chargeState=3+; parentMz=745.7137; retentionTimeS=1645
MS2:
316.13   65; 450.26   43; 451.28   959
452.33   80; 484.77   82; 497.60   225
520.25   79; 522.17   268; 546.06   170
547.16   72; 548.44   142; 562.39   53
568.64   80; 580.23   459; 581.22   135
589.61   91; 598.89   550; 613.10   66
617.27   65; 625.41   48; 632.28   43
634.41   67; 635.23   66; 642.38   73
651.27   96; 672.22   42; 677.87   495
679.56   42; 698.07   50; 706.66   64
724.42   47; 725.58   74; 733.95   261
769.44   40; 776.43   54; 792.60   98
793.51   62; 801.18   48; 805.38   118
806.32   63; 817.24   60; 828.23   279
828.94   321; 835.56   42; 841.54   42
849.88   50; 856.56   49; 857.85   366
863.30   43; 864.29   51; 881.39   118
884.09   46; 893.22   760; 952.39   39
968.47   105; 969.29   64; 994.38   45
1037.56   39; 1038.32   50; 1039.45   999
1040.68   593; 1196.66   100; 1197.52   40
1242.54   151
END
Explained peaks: y_1 (451.28), y_1 M+1 (452.33), b_5²⁺ (484.77), y_2-H2O (562.39), y_2 (580.23), y_2 M+1 (581.22), y_8²⁺ (598.89), b_8²⁺ (642.38), y_3 (651.27), b_9²⁺ (677.87), b_11²⁺ (792.60), b_4 (805.38), b_4 M+1 (806.32), b_12²⁺ (828.23), y_5-H2O (863.30), y_5 (881.39), b_13²⁺ (893.22), y_6 (952.39), b_5 (968.47), b_5 M+1 (969.29), b_6 (1039.45), y_8 (1196.66), y_8 M+1 (1197.52)
ID: [iTRAQ8plex]-LEEEYAPFAS[Formyl]DAEK[iTRAQ8plex]
Assignment confidence: medium, 80%
Neutral mass: 2234.119 Da

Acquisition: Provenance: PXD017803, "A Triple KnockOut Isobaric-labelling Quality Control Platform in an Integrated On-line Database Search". Origin (species): Saccharomyces cerevisiae. Digestion protease: trypsin. Fragmentation: CID. Fragment tolerance: 0.5 m/z.